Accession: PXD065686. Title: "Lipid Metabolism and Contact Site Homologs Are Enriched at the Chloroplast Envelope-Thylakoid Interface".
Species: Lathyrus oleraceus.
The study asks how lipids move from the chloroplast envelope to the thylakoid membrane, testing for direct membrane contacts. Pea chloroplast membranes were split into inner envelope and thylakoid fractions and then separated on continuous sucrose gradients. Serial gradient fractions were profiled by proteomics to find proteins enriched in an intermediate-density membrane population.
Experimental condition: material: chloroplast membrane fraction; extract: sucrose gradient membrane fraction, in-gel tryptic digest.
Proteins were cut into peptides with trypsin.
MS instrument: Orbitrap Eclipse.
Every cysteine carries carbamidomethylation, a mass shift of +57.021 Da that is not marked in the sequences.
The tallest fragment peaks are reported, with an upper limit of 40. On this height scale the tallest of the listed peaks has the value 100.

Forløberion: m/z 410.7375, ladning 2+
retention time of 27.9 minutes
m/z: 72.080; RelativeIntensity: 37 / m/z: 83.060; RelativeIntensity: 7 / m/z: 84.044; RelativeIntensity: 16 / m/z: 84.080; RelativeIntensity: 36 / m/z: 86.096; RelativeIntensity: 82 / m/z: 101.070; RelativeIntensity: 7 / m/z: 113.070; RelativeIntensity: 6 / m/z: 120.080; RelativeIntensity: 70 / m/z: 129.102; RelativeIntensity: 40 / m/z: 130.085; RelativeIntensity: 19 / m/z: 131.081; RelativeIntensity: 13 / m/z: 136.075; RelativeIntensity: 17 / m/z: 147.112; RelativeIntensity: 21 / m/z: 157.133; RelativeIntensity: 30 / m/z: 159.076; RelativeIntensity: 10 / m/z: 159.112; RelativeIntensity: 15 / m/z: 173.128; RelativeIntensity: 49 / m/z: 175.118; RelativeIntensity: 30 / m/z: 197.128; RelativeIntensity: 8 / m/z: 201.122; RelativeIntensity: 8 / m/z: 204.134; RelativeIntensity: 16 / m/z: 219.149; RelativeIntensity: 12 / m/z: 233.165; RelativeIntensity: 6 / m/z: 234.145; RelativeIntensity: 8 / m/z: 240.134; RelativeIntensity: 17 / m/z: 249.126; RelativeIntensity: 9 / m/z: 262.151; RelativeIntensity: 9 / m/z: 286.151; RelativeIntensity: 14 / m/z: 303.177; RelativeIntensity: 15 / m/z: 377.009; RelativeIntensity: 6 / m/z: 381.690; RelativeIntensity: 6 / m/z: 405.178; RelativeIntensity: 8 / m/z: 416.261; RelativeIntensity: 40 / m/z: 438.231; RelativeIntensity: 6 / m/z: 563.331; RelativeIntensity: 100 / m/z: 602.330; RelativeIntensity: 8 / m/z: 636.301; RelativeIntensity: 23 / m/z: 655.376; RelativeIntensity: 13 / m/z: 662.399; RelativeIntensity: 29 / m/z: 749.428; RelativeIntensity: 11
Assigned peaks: {"V immonium": 72.080, "Q-NH3 immonium": 84.044, "L/I immonium": 86.096, "Q immonium": 101.070, "F immonium": 120.080, "a2": 131.081, "b2": 159.076, "y1": 175.118, "b3-H2O": 240.134, "y2-NH3": 286.151, "y2": 303.177, "y3": 416.261, "y4": 563.331, "y5": 662.399, "y6": 749.428}
Proposed peptide: ASVFIQR (firm)
Mods: none
Monoisotopic mass: 819.4603 Da
Error: +0.2 ppm
Matched intensity: 56%
Protein match: 3'(2'),5'-bisphosphate nucleotidase (KIW84_015542, A0A9D5BRF8)
Protein positions: 332-338
Species: Pisum sativum